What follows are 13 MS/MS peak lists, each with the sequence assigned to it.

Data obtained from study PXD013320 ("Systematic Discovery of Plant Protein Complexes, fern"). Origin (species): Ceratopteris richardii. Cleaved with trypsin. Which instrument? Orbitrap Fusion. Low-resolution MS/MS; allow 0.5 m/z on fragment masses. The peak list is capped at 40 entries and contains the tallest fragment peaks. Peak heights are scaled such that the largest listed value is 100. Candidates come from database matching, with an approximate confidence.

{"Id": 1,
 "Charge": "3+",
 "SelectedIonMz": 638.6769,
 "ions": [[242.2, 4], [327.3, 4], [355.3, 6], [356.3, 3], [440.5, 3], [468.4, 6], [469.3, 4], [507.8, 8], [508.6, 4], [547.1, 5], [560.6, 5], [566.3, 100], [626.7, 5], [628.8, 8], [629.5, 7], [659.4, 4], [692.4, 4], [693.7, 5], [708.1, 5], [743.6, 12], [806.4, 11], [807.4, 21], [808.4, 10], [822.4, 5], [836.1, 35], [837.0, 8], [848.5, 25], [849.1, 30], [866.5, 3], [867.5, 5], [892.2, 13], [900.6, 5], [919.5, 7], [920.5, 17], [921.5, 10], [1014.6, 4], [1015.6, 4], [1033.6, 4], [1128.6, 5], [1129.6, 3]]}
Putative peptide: MSPLVSHLNLYDIANVK
Confidence in the match: 0.90
Labelled peaks: y8++ = 468.4; b10++ = 547.1; y15+++ = 566.3; b11++ = 628.8; y6+ = 659.4; y13++ = 743.6; y7+ = 822.4; y15++ = 848.5; y16++ = 892.2

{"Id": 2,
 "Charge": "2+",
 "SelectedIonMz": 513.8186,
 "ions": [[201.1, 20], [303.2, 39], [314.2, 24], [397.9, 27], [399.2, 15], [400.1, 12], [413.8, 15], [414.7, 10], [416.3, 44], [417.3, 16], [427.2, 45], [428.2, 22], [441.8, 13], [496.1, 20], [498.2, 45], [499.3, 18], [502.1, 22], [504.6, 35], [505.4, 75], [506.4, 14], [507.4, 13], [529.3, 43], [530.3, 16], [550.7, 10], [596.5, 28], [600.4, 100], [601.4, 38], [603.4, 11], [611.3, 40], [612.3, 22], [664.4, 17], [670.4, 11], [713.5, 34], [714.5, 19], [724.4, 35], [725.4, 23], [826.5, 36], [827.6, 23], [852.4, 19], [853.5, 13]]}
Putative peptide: AELIAILQR
Confidence in the match: 0.99
Labelled peaks: b2+ = 201.1; y2+ = 303.2; b3+ = 314.2; y3-NH3+ = 399.2; y7++ = 413.8; y3+ = 416.3; y3+ 13C = 417.3; b4+ = 427.2; b5+ = 498.2; b5+ 13C = 499.3; precursor-H2O++ = 504.6; y4+ = 529.3; y4+ 13C = 530.3; y5+ = 600.4; y5+ 13C = 601.4; b6+ = 611.3; y6+ = 713.5; y6+ 13C = 714.5; b7+ = 724.4; y7+ = 826.5; y7+ 13C = 827.6; b8+ = 852.4; b8+ 13C = 853.5

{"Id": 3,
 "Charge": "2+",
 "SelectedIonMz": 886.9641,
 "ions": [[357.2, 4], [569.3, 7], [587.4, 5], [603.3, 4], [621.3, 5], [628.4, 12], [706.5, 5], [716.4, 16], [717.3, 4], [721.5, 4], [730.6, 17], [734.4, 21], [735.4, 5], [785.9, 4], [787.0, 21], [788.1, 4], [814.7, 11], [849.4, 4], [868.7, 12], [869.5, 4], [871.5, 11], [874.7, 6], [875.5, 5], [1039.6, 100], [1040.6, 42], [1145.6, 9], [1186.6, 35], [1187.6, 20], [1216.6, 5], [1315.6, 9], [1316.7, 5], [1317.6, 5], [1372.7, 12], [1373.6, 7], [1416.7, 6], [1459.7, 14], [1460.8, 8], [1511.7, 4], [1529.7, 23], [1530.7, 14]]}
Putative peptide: SLISGEFPAGWAEALPK
Confidence in the match: 0.99
Labelled peaks: y3+ = 357.2; b6-H2O+ = 569.3; b6+ = 587.4; y6+ = 628.4; a7+ = 706.5; b7-H2O+ = 716.4; y14-H2O++ = 721.5; y14++ = 730.6; b7+ = 734.4; b7+ 13C = 735.4; y15++ = 787.0; y8+ = 871.5; y10+ = 1039.6; y10+ 13C = 1040.6; b11+ = 1145.6; y11+ = 1186.6; y11+ 13C = 1187.6; b12+ = 1216.6; y12+ = 1315.6; y12+ 13C = 1316.7; y13+ = 1372.7; y13+ 13C = 1373.6; b14+ = 1416.7; y14+ = 1459.7; y14+ 13C = 1460.8; b15-H2O+ = 1511.7; b15+ = 1529.7; b15+ 13C = 1530.7

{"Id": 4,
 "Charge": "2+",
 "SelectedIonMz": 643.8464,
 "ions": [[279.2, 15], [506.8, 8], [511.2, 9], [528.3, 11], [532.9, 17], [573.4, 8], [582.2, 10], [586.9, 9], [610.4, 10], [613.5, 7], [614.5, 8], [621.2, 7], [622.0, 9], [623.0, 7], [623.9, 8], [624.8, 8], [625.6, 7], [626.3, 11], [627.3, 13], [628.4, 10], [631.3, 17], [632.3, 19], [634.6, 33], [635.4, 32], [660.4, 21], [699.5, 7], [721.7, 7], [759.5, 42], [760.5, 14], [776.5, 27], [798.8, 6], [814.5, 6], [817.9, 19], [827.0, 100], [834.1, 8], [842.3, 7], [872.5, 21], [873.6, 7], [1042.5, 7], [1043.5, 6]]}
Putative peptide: GGNWIVSDGLLR
Confidence in the match: 0.90
Labelled peaks: b5-NH3+ = 511.2; b5+ = 528.3; y5+ = 573.4; y10++ = 586.9; b6+ = 627.3; precursor-H2O++ = 634.6; y6+ = 660.4; y7+ = 759.5; y7+ 13C = 760.5; y8+ = 872.5; y8+ 13C = 873.6

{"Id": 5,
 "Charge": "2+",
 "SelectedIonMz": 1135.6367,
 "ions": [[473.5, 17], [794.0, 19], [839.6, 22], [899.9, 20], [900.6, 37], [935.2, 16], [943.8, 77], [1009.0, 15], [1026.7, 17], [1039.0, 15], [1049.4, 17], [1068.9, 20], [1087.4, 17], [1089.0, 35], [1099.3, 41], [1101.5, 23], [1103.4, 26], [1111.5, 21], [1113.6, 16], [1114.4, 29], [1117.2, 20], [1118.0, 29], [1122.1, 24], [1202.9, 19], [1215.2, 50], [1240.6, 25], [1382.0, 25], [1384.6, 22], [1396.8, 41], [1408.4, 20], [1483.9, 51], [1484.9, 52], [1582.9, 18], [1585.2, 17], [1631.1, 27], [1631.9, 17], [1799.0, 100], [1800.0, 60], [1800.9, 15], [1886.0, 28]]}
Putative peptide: AEALSPAFSGVDVLIILTSAAPK
Confidence in the match: 0.90
Labelled peaks: y5+ = 473.5; y18++ = 899.9; y19++ = 943.8; y10+ = 1026.7; y12+ = 1240.6; y14+ = 1396.8; y15+ = 1483.9; y15+ 13C = 1484.9; y16+ = 1631.1; y16+ 13C = 1631.9; y18+ = 1799.0; y18+ 13C = 1800.0; y19+ = 1886.0

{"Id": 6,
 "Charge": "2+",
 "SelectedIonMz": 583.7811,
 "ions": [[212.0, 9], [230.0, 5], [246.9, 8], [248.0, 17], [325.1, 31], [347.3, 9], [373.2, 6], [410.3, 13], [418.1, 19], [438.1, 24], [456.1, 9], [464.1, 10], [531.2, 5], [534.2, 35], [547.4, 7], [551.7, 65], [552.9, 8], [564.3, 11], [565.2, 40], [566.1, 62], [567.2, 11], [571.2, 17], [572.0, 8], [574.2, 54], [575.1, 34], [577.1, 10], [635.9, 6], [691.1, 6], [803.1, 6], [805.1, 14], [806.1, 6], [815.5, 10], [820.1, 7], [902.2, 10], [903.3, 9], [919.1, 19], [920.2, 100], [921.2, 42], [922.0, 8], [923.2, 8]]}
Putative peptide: VM[Oxidation]DNC[Carbamidomethyl]LAVTK
Confidence in the match: 0.99
Labelled peaks: b2+ = 246.9; y2+ = 248.0; y4+ = 418.1; y5+ = 531.2; y9++ = 534.2; b5+ = 635.9; y6+ = 691.1; b7-NH3+ = 803.1; y7+ = 805.1; y7+ 13C = 806.1; b7+ = 820.1; b8-NH3+ or y8-H2O+ = 902.2; b8+ = 919.1; y8+ = 920.2; y8+ 13C = 921.2

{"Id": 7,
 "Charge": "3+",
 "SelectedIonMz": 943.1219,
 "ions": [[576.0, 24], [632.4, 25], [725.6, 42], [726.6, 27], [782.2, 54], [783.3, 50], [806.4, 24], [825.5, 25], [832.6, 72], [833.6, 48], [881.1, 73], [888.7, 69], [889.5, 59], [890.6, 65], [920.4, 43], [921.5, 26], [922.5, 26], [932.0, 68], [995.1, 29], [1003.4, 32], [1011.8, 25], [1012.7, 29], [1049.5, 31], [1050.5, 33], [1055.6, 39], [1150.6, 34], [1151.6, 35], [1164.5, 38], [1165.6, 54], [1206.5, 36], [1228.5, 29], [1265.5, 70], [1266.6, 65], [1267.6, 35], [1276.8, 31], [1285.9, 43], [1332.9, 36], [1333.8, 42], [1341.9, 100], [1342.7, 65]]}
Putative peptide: ASEFKDPFEVIGELTDENSSDGSLLK
Confidence in the match: 0.90
Labelled peaks: b10++ = 576.0; y6+ or b11++ = 632.4; b13++ = 725.6; b14++ = 782.2; y8+ = 806.4; b15++ = 832.6; y9+ = 920.4; y9+ 13C = 921.5; b18++ = 1011.8; y10+ = 1049.5; b10+ = 1150.6; y11+ = 1164.5; b23++ = 1228.5; y12+ = 1265.5; y12+ 13C = 1266.6

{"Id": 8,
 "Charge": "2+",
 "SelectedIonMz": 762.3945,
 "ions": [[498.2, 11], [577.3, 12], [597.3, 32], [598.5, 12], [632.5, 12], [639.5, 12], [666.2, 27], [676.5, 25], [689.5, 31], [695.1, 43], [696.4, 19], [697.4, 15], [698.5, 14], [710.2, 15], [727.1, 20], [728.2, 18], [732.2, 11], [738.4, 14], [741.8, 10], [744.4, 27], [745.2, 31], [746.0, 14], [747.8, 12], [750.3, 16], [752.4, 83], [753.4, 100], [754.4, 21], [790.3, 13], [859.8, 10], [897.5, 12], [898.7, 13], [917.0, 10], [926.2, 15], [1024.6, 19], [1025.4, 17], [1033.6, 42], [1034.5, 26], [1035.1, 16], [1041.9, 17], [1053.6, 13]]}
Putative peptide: GDTLLQEAVVEGHR
Confidence in the match: 0.90
Labelled peaks: y4+ = 498.2; y5+ = 597.3; y5+ 13C = 598.5; y12++ = 676.5; y6+ = 696.4; precursor-H2O++ = 753.4; y9+ = 1024.6

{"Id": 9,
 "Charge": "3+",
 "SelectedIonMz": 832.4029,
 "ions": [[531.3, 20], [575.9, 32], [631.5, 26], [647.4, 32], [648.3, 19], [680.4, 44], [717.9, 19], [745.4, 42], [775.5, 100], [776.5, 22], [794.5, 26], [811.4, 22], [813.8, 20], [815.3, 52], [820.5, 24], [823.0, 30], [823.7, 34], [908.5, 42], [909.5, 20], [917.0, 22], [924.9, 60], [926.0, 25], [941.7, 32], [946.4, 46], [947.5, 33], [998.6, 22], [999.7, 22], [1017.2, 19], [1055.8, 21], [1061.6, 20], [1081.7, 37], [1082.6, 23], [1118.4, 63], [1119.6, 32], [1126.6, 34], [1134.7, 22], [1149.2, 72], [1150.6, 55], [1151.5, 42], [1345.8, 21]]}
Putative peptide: SFVEAIDAIDNGINQYDVTDAPK
Confidence in the match: 0.90
Labelled peaks: y5+ = 531.3; y10++ = 575.9; b6+ = 647.4; y13++ = 717.9; y7+ = 745.4; y14++ = 775.5; b15++ = 794.5; y8+ = 908.5; y8+ 13C = 909.5; y17++ = 924.9; b9+ = 946.4; b9+ 13C = 947.5; y19++ = 1017.2; b10+ = 1061.6; y20++ = 1081.7; b21++ = 1126.6; y10+ = 1150.6; y10+ 13C = 1151.5; b13+ = 1345.8

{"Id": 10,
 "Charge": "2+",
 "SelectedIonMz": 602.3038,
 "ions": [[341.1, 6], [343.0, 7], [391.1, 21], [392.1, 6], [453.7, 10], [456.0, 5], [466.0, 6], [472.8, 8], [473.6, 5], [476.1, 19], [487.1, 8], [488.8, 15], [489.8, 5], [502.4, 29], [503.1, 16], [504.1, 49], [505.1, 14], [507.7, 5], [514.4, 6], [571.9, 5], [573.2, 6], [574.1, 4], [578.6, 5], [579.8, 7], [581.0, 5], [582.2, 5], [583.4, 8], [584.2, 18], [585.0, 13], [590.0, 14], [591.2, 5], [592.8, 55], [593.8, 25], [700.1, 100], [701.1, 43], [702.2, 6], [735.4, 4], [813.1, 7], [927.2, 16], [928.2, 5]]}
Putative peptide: LYNLPPTDDR
Confidence in the match: 0.90
Labelled peaks: b3+ = 391.1; b3+ 13C = 392.1; a4+ = 476.1; b4-NH3+ = 487.1; b4+ = 504.1; b4+ 13C = 505.1; a5+ = 573.2; b5-NH3+ = 584.2; precursor-H2O++ = 592.8; y6+ = 700.1; y6+ 13C = 701.1; y7+ = 813.1; y8+ = 927.2; y8+ 13C = 928.2

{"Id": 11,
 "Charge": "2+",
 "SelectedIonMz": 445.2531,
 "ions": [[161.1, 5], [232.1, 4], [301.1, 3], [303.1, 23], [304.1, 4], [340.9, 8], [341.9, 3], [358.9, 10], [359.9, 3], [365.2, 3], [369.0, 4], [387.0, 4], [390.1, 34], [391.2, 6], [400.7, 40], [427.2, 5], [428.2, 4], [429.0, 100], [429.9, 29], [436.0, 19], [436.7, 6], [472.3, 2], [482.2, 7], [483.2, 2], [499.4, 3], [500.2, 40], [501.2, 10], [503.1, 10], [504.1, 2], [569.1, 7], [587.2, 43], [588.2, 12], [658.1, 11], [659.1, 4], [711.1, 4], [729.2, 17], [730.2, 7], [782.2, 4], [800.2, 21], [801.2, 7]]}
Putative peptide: LSSVLSAAAA
Confidence in the match: 0.99
Labelled peaks: y2+ = 161.1; y3+ = 232.1; y4+ = 303.1; a4+ = 358.9; b4-H2O+ = 369.0; b4+ = 387.0; y5+ = 390.1; y5+ 13C = 391.2; precursor-H2O++ = 436.0; a5+ = 472.3; b5-H2O+ = 482.2; b5-H2O+ 13C = 483.2; b5+ = 500.2; b5+ 13C = 501.2; y6+ = 503.1; y6+ 13C = 504.1; b6-H2O+ = 569.1; b6+ = 587.2; b6+ 13C = 588.2; b7+ = 658.1; b7+ 13C = 659.1; b8-H2O+ = 711.1; b8+ = 729.2; b8+ 13C = 730.2; b9-H2O+ = 782.2; b9+ = 800.2; b9+ 13C = 801.2

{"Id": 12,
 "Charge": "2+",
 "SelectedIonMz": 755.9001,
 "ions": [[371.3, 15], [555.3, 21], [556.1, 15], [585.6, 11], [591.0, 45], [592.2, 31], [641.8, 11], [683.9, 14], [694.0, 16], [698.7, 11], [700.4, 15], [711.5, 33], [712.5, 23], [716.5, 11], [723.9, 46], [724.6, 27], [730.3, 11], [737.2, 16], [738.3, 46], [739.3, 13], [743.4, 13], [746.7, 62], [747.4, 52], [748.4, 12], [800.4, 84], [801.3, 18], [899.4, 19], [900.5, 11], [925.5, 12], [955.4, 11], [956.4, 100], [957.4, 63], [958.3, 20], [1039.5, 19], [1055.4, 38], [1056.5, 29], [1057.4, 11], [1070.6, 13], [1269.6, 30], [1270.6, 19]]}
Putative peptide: LKDVVGVGMSYQSK
Confidence in the match: 0.90
Labelled peaks: b5+ = 555.3; b7+ = 711.5; y6+ = 743.4; precursor-H2O++ = 746.7; y7+ = 800.4; y7+ 13C = 801.3; y8+ = 899.4; y8+ 13C = 900.5; y9+ = 956.4; y9+ 13C = 957.4; y10+ = 1055.4; y10+ 13C = 1056.5; y12+ = 1269.6; y12+ 13C = 1270.6

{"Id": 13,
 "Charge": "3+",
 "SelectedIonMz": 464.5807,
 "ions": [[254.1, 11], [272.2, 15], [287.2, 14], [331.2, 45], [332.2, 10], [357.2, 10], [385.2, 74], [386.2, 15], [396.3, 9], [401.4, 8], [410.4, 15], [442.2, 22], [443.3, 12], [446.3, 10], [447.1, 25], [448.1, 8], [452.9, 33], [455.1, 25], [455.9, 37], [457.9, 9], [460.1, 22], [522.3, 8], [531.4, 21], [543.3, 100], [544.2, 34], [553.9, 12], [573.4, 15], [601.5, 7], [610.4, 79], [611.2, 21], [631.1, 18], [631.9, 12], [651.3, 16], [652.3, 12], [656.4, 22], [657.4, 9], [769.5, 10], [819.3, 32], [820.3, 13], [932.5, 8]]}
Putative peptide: TAIRDDFIEGVR
Confidence in the match: 0.99
Labelled peaks: y5++ = 287.2; y3+ = 331.2; b7++ = 410.4; b4+ = 442.2; y4+ = 460.1; b9-H2O++ = 522.3; b9++ = 531.4; y9++ = 553.9; y5+ = 573.4; y10-H2O++ = 601.5; y10++ = 610.4; b7+ = 819.3; b7+ 13C = 820.3